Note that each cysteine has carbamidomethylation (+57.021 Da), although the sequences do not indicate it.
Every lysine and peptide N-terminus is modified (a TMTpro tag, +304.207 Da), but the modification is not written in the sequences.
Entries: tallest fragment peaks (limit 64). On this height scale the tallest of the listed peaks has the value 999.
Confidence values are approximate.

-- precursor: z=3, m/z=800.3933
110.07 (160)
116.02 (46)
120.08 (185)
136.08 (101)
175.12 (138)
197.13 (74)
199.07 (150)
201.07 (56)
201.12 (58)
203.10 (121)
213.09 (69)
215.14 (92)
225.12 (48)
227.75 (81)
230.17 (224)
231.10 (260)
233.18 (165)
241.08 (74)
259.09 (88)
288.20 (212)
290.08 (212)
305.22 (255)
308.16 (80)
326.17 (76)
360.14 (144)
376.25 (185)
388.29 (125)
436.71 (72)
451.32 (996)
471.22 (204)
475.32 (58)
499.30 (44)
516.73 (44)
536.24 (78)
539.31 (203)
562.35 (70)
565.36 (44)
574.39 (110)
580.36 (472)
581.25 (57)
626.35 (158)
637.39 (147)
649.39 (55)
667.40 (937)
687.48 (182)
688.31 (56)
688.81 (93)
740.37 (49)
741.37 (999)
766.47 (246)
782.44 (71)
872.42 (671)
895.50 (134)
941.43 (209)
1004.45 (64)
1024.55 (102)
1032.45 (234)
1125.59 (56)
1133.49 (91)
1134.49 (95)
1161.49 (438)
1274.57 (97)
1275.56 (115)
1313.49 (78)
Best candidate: AYSDMCELTEEVSEK
Probability correct: 99%
Modifications: only the fixed ones; Molecular formula: C89[13C]14H165N19[15N]4O37S2; Error: +2.1 ppm; Intensity explained: 70%; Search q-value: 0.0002; Protein: Regulator of microtubule dynamics protein 3 (RMDN3, Q96TC7); Residues: 283-297; Species: Homo sapiens; Measured neutral mass: 2398.158 Da; Residues whose order the peaks leave open: none
Peak assignments: 136.08 [imm. Y], 197.13 [int(LT-18)], 203.10 [int(TE-28)], 213.09 [int(TE-18)], 215.14 [int(LT)], 231.10 [int(TE)], 241.08 [int(EE-18)], 259.09 [int(EE)], 290.08 [int(CE)], 305.22 [whole tag], 360.14 [int(TEE)], 376.25 [b1], 451.32 [y1], 539.31 [b2], 562.35 [y2-18], 580.36 [y2], 626.35 [b3], 649.39 [y3-18], 667.40 [y3], 741.37 [b4], 766.47 [y4], 872.42 [b5], 895.50 [y5], 1004.45 [a6], 1024.55 [y6], 1032.45 [b6], 1125.59 [y7], 1133.49 [a7], 1134.49 [a7 M+1], 1161.49 [b7], 1274.57 [b8], 1275.56 [b8 M+1]

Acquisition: The sample was sourced from Homo sapiens. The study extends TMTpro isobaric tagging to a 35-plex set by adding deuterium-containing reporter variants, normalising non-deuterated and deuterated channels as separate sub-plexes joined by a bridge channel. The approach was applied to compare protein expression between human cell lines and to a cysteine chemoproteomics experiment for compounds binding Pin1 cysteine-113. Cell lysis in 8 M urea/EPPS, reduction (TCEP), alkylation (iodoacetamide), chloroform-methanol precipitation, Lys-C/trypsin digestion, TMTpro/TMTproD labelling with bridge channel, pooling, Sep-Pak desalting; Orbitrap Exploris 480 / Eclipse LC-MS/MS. Conditions of this sample: material: cells. Digestion: trypsin. Fragmentation = HCD.